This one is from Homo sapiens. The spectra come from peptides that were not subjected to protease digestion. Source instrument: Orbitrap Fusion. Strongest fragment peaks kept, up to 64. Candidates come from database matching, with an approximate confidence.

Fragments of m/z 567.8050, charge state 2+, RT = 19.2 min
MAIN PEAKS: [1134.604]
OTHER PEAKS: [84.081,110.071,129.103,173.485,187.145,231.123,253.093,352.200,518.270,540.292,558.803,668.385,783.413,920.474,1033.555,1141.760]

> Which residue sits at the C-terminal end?
V (valine).

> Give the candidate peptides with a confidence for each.
TLHDKHREV
Match probability: 99%

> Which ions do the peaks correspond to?
imm. K-NH3: 84.08
imm. H: 110.07
a_2+: 187.15
b_3+: 352.20
y_4+: 540.29
parent-H2O++: 558.80
y_5+: 668.39
y_6+: 783.41
y_7+: 920.47
y_8+: 1033.56
parent+: 1134.60

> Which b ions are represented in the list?
b3.

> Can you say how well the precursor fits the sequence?
theoretical_mz=567.8044; error=+1.1 ppm.